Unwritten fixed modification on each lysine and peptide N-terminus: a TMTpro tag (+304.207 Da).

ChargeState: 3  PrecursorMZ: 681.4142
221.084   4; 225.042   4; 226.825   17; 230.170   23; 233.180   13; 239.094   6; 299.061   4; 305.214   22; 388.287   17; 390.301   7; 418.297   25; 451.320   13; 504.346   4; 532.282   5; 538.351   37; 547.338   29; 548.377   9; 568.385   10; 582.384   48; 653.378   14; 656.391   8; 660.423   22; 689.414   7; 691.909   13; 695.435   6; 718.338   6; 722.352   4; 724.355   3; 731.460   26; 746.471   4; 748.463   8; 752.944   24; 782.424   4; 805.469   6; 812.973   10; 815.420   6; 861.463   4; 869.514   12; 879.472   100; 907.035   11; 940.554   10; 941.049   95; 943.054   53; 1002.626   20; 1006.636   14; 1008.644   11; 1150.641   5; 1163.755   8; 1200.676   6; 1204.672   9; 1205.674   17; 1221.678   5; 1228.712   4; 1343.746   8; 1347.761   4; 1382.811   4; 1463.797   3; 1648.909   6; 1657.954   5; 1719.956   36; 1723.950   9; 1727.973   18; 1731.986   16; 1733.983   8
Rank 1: LEIAKPEDSK [secure, 99%]
PTMs: only the fixed ones | Backbone bonds with an ion: 9 of 9 | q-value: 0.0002 | Source protein: Uncharacterized protein (Bd1601, Q6MMM5) | Protein positions: 3-12 | Species: Bdellovibrio bacteriovorus
Peak assignments: {"y5": 879.472, "b5^2": 582.384, "y2": 538.351, "b2": 547.338, "b4": 731.460, "b1": 418.297, "b8^2": 752.944, "b3": 660.423, "cleaved tag": 305.214, "y3": 653.378, "y1": 451.320, "y7^2": 691.909, "y9^2": 812.973, "b5": 1163.755, "y6^2": 656.391, "a1": 390.301, "b7^2": 695.435, "y7": 1382.811, "y4": 782.424, "int(AK)": 504.346, "int(EIAK)": 746.471, "y5-H2O": 861.463}

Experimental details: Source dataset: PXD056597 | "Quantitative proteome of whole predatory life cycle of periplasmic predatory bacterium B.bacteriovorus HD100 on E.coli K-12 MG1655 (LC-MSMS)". Sample: Bdellovibrio bacteriovorus HD100. Sample details: strain: HD100 and K-12 MG1655; material: cell pellet; genotype: wild type; medium: Ca/HEPES buffer. Protease used: trypsin. The spectra were recorded on Orbitrap Fusion Lumos.